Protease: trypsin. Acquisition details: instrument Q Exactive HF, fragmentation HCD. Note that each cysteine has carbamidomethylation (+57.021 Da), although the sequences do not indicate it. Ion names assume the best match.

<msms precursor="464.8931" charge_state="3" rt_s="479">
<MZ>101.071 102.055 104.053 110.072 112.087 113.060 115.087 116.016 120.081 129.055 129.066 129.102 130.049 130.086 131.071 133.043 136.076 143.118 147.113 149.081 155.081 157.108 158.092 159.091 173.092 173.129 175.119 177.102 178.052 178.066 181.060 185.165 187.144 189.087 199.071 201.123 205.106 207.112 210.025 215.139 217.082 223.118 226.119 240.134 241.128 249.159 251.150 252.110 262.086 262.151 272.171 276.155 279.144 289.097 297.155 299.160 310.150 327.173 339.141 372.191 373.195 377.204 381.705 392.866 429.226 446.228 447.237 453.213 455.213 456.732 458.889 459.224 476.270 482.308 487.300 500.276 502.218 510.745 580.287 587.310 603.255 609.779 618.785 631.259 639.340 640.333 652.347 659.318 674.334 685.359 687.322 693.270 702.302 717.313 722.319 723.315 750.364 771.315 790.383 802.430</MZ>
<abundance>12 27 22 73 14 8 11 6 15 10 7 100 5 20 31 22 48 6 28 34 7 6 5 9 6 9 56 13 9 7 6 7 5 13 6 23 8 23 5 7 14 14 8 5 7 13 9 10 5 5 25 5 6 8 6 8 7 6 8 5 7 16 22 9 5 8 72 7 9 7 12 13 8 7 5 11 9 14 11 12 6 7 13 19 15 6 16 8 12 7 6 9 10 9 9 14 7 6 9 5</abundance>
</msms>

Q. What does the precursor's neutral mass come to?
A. 1391.657 Da [(m/z − 1.00728) × 3].

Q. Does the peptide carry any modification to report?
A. No.

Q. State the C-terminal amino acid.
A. Arginine, symbol R.

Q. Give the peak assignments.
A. [(175.119, "y1"), (381.705, "y6 2+"), (446.228, "y7 2+"), (510.745, "y8 2+"), (392.866, "y9 3+"), (217.082, "b2"), (502.218, "b4"), (631.259, "b5"), (702.302, "b6"), (609.779, "b10 2+"), (157.108, "y1-H2O"), (158.092, "y1-NH3"), (500.276, "y3-NH3"), (587.310, "y4-NH3"), (674.334, "y5-NH3"), (373.195, "y6-NH3 2+"), (580.287, "y9-NH3 2+"), (199.071, "b2-H2O"), (771.315, "b7-H2O"), (189.087, "a2"), (458.889, "precursor-H2O 3+"), (459.224, "precursor-NH3 3+"), (102.055, "immonium E"), (112.087, "immonium R-NH3"), (159.091, "immonium W")]

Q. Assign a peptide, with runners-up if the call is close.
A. SEREEASSWRR - secure, 99%